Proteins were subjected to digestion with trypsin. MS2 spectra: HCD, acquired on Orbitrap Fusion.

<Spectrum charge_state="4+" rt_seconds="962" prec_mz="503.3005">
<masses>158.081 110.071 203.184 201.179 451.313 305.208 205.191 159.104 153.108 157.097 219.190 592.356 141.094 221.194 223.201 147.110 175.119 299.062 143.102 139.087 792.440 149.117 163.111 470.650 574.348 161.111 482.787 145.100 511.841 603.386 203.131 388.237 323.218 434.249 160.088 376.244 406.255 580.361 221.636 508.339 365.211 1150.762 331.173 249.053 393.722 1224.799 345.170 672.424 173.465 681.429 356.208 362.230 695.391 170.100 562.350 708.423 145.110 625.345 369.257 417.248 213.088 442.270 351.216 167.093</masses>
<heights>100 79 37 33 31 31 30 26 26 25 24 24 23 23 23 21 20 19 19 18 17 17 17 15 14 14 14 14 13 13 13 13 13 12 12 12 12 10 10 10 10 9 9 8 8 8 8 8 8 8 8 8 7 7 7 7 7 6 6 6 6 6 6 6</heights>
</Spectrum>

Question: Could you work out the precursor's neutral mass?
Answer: 2009.173 Da, calculated as (m/z − 1.00728) × 4.

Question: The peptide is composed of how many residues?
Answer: Length: 10 residues.

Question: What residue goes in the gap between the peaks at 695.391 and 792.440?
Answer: Gap 97.049: proline (P), residue mass 97.053.

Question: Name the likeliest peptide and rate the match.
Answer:
#1 (itraq8)-TVSHGK(itraq8)PDEK(itraq8)	near certain

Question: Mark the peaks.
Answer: {"110.071": "H immonium", "451.313": "y(1)", "592.356": "b(3)", "792.440": "y(4)", "574.348": "b(3)-H2O", "406.255": "b(1)", "580.361": "y(2)", "365.211": "b(4)^2", "393.722": "b(5)^2", "356.208": "b(4)-H2O^2", "695.391": "y(3)", "562.350": "y(2)-H2O"}